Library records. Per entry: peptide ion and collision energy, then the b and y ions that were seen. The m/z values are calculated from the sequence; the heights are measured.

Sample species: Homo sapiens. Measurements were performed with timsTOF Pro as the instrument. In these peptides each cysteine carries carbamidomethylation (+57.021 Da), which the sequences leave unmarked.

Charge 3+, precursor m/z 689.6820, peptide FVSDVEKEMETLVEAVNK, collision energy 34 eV
247.144 32 b2+
431.261 89 y4+
560.304 34 y5+
659.372 77 y6+
677.314 54 b6+
772.456 40 y7+
809.921 93 y14++
867.435 45 y15++
873.504 54 y8+
910.951 51 y16++
934.452 57 b8+
960.485 100 y17++
960.967 59 b17++
1133.587 25 y10+

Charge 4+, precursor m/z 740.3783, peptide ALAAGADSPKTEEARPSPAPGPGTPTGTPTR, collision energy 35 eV
365.198 77 y7++
531.289 21 y5+
570.288 71 b7+
729.389 70 y7+
734.873 32 b15++
910.961 100 b19++
984.511 27 y10+
987.998 63 b21++
988.495 64 y20++
1039.019 45 y21++
1065.035 38 b23++
1115.559 54 b24++

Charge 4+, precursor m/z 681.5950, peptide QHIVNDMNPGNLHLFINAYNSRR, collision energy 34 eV
266.125 63 b2+
379.209 54 b3+
570.799 70 y9++
592.320 90 b5+
627.341 89 y10++
695.871 80 y11++
707.347 39 b6+
752.413 63 y12++
809.434 100 y13++
837.945 54 y14++
838.388 54 b7+
886.471 38 y15++
943.493 50 y16++
952.431 37 b8+
1009.013 44 y17++
1066.526 46 y18++
1123.548 56 y19++
1229.624 41 y21++

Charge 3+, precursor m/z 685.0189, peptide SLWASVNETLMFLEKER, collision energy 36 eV
387.203 40 b3+
432.257 36 y3+
458.240 38 b4+
533.292 74 y8++
674.383 46 y5+
705.358 62 y11++
754.893 34 y12++
798.409 69 y13++
821.452 42 y6+
833.927 49 y14++
926.967 100 y15++
952.492 33 y7+
1065.576 33 y8+
1166.624 42 y9+
1295.666 32 y10+

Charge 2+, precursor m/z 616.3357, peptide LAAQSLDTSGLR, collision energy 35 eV
256.166 78 b3+
384.224 48 b4+
432.257 84 y4+
533.304 93 y5+
648.331 91 y6+
761.415 100 y7+
848.447 94 y8+
976.506 33 y9+
1047.543 61 y10+
1118.580 58 y11+

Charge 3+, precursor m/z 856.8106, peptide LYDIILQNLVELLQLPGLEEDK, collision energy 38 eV
391.182 67 y3+
392.182 11 b3+
618.350 100 b5+
787.383 29 y7+
1028.526 55 y9+

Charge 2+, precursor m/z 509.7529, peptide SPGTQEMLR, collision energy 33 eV
419.243 39 y3+
548.286 17 y4+
676.345 43 y5+
777.392 20 y6+
834.414 100 y7+
931.467 31 y8+